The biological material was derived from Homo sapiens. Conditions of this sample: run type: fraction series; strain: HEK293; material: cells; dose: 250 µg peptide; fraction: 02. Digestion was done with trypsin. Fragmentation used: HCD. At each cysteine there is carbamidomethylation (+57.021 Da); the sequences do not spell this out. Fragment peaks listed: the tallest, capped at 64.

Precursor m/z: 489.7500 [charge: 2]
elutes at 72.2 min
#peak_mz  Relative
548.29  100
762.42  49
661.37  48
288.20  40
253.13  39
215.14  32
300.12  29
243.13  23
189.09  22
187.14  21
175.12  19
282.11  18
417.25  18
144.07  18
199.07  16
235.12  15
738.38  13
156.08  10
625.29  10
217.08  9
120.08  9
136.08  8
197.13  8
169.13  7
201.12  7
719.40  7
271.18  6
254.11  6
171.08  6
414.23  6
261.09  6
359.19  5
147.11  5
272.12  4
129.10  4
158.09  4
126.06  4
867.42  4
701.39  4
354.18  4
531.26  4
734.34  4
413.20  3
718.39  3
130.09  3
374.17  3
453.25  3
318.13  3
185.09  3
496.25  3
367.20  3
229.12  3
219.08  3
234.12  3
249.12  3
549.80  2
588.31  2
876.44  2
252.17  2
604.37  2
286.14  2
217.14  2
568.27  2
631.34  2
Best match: DTTIMELR (99%)
Mods: none; Theoretical neutral mass: 977.4852 Da; Error: +0.3 ppm; Share of listed intensity explained: 63%; From protein: Transcriptional regulator ATRX (ATRX, P46100); Organism: Homo sapiens; Order taken from the database: D1-T2
Interpreted peaks: 158.09 y1-NH3; 175.12 y1; 187.14 int(TI-CO); 189.09 a2; 197.13 int(TI-H2O); 199.07 b2-H2O; 215.14 int(TI); 217.08 b2; 243.13 int(EL); 261.09 int(ME); 271.18 y2-NH3; 288.20 y2; 300.12 b3-H2O; 318.13 b3; 374.17 int(IME); 413.20 b4-H2O; 417.25 y3; 531.26 y4-NH3; 548.29 y4; 661.37 y5; 762.42 y6